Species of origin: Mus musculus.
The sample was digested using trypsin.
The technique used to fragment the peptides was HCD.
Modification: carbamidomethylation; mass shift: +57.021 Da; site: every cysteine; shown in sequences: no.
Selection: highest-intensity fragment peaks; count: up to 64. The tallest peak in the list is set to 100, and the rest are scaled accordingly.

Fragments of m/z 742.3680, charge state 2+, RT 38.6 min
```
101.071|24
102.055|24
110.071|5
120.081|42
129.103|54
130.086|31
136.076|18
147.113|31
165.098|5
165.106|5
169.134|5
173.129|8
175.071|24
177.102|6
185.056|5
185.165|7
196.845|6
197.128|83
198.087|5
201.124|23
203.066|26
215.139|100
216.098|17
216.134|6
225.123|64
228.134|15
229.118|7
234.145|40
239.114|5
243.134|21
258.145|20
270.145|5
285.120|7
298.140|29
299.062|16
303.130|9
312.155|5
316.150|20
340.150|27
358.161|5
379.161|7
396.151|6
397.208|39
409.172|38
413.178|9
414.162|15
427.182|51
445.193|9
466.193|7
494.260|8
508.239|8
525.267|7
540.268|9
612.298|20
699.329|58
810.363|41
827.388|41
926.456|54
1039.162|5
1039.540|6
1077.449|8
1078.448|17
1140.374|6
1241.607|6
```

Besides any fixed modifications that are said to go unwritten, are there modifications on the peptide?
None.

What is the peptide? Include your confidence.
ELDSLVQSSQYSK
Confidence in the match: very high
Alternative assignments: n/a

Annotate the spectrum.
imm. Q = 101.07, a(1) = 102.06, y(1)-H2O = 129.10, y(1)-NH3 = 130.09, imm. Y = 136.08, y(1) = 147.11, internal-SL-CO = 173.13, internal-SS = 175.07, internal-DS-H2O = 185.06, internal-QS-H2O = 198.09, internal-SL = 201.12, internal-DS = 203.07, a(2) = 215.14, internal-QS = 216.10, y(2)-H2O = 216.13, b(2)-H2O = 225.12, internal-VQ = 228.13, internal-LD = 229.12, y(2) = 234.15, b(2) = 243.13, internal-QSS-H2O = 285.12, internal-LDS-H2O = 298.14, internal-QSS = 303.13, internal-LDS = 316.15, b(3)-H2O = 340.15, b(3) = 358.16, internal-SQY = 379.16, y(3) = 397.21, b(4)-H2O = 427.18, b(4) = 445.19, internal-SSQY = 466.19, y(4)-NH3 = 508.24, y(4) = 525.27, b(5)-H2O = 540.27, y(5) = 612.30, y(6) = 699.33, y(7)-NH3 = 810.36, y(7) = 827.39, y(8) = 926.46, y(9) = 1039.54, y(11) = 1241.61